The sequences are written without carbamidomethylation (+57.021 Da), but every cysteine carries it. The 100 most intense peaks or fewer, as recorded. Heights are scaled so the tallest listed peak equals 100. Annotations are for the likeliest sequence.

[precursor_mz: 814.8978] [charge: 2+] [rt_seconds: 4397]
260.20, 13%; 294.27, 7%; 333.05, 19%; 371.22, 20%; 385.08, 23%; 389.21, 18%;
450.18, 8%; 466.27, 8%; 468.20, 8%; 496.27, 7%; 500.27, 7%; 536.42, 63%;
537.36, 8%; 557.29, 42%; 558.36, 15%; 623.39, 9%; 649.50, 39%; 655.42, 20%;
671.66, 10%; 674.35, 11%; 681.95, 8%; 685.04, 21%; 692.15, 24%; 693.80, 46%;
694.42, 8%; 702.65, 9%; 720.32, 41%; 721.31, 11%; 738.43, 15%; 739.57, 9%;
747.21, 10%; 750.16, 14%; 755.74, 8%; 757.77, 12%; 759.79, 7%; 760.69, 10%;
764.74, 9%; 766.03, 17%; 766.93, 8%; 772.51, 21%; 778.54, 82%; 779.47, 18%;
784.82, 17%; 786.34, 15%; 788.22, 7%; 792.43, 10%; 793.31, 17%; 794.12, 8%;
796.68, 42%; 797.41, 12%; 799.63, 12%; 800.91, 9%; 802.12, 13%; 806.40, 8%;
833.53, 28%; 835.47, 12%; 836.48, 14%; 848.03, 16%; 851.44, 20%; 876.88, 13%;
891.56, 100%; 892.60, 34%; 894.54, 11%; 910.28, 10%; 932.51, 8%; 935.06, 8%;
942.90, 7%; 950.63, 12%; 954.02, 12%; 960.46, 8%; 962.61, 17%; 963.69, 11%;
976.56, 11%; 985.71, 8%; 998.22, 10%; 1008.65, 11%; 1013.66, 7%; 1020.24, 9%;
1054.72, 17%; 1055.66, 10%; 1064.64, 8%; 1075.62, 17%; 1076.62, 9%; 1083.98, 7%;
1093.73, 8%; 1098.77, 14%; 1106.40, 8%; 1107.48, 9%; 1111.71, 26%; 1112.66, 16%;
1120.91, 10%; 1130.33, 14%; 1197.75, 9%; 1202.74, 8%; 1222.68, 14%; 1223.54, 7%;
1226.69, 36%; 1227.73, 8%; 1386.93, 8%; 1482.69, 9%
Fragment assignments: y2 at 260.20, y3 at 389.21, y4 at 536.42, y5 at 649.50, y6 at 778.54, y7 at 891.56, y8 at 1054.72, y9 at 1111.71, y10 at 1226.69, y11 2+ at 693.80, b6 at 738.43, b7 at 851.44, b12 at 1482.69, b4-H2O at 500.27, b5-H2O at 557.29, b6-H2O at 720.32, b9-H2O at 1075.62, b10-H2O at 1222.68, y4 13C at 537.36, b5-H2O 13C at 558.36, b6-H2O 13C at 721.31, b6 13C at 739.57, y6 13C at 779.47, y7 13C at 892.60, y8 13C at 1055.66, b9-H2O 13C at 1076.62, y9 13C at 1112.66, b10-H2O 13C at 1223.54, y10 13C at 1227.73
Plausible peptides:
1. ELCDGYLELFELK [very high]
PTMs: only the fixed ones; Theoretical neutral mass: 1627.7804 Da; Error: +0.4 ppm; Intensity explained: 47%; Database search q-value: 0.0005; Protein: Pyruvate, phosphate dikinase (Tb11.02.4150, Q385E1); Species: Trypanosoma brucei; Order not shown by the fragments: E1-L2

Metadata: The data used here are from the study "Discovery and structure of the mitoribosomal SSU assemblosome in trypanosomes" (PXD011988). The sample was obtained from Trypanosoma brucei brucei TREU927. Sample conditions: strain: TREU927; material: affinity-purified mitoribosomal small subunit assembly intermediate. Digestion protease: trypsin. Measured on LTQ Orbitrap Elite. MS2 resolution: low (0.5 m/z tolerance).